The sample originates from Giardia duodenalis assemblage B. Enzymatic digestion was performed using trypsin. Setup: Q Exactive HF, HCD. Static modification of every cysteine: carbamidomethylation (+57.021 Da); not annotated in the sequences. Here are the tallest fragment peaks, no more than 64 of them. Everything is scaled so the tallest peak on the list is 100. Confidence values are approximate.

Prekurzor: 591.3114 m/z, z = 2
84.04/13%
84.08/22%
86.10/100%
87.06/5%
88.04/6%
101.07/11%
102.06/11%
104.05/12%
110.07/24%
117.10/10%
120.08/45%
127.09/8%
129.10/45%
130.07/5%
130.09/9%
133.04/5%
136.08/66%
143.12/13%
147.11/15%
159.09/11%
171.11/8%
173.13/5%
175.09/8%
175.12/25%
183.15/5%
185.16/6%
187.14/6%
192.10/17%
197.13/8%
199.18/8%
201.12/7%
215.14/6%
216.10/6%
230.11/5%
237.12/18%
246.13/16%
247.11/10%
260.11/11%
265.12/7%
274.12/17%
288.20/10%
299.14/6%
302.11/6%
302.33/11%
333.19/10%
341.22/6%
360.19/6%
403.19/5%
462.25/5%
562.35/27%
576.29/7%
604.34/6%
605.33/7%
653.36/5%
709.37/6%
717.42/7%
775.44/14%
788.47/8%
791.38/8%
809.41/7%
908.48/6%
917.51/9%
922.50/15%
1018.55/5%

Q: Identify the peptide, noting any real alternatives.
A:
1. YTEALATVWK: 99%

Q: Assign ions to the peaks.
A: immonium E-H2O 84.04, immonium K-NH3 84.08, immonium L/I 86.10, immonium E 102.06, y1-H2O 129.10, y1-NH3 130.09, immonium Y 136.08, y1 147.11, immonium W 159.09, a2 237.12, b2-H2O 247.11, b2 265.12, y2 333.19, y5 604.34, y7 788.47, y8 917.51

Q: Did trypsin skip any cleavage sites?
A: The peptide contains none.

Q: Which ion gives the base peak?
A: What appears at m/z 86.10 is immonium L/I, namely the immonium ion of leucine or isoleucine.

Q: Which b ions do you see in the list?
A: b2.